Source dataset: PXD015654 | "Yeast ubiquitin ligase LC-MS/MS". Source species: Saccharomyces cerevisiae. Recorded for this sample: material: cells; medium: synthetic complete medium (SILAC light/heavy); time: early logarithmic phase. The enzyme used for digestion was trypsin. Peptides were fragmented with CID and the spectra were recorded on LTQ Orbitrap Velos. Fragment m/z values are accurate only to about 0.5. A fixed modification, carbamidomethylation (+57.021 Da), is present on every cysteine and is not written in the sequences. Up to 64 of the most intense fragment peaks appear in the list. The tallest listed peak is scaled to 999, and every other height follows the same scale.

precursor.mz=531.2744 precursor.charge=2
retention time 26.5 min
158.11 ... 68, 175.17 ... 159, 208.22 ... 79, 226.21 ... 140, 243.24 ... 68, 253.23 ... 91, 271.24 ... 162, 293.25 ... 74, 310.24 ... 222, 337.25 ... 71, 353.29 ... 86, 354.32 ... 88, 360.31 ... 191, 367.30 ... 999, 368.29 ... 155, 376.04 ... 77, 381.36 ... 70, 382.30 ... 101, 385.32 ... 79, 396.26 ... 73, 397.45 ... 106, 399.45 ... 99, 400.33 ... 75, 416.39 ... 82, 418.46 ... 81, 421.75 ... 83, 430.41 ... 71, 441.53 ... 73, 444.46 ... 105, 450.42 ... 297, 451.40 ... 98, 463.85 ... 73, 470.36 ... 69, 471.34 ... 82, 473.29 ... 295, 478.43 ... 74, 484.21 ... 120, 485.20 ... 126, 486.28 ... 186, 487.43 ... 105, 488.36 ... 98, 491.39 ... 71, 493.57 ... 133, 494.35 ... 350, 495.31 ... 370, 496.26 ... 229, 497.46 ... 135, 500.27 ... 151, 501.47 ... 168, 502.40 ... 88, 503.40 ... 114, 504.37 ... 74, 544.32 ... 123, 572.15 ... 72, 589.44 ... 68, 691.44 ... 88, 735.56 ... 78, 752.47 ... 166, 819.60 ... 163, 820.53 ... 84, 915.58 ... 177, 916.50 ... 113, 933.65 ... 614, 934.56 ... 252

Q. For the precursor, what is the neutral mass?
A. It comes to 1060.534 Da, via (m/z − 1.00728) × 2.

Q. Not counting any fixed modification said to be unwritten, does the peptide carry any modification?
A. No reportable modification.

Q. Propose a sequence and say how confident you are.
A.
  KNQFAYYK: near certain, 99%

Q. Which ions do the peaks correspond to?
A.
* 933.65 = y7
* 473.29 = y3
* 934.56 = y7 isotope
* 310.24 = y2
* 915.58 = b7
* 752.47 = b6
* 819.60 = y6
* 500.27 = b4-18
* 226.21 = b2-17
* 544.32 = y4
* 354.32 = b3-17
* 691.44 = y5
* 353.29 = b3-18
* 820.53 = y6 isotope
* 735.56 = b6-17
* 293.25 = y2-17
* 589.44 = b5
* 243.24 = b2

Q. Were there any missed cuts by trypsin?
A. The count is 1, after K1.

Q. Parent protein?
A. Pleckstrin homology domain protein OPY1 (OPY1, P38271), residues 77 to 84.

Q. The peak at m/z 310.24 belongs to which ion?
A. That's y2 at m/z 310.24, in other words the last 2 residues (YK), charge 1+.